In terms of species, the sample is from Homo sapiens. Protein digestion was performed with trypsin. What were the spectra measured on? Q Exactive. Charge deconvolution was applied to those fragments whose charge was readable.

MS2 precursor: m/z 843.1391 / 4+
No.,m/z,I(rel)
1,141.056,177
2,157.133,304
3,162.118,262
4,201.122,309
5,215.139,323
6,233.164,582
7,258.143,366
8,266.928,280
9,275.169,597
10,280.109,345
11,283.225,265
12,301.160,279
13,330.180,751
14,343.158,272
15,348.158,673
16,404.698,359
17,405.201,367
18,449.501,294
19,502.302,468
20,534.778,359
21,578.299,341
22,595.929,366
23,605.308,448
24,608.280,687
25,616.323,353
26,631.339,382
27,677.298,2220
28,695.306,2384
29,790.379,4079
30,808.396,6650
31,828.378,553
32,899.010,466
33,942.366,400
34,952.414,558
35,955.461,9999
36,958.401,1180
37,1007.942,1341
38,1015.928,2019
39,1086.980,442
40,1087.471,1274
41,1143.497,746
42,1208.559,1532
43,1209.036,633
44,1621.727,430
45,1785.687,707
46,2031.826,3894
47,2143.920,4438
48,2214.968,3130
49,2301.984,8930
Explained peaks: 275.169: y2 +QK; 502.302: y4 +NL; 631.339: y5 +E; 1621.727: y11; 958.401: y13^2+ +MY; 1015.928: y14^2+ +D; 2143.920: y15 +I; 2214.968: y16 +A; 2301.984: y17 +S; 608.280: b5; 695.306: b6 +S; 348.158: b6^2+; 808.396: b7 +I; 404.698: b7^2+; 955.461: b8 +F; 534.778: b9^2+ +L; 578.299: b10^2+ +S; 258.143: y2-17; 677.298: b6-18; 790.379: b7-18; 605.308: b11-17^2+; 201.122: int(SI); 405.201: b7^2+ 13C
Leading candidate: HNQVESIFLSAIDMYGHQFC(gsh)IENLQK
Probability correct: 80%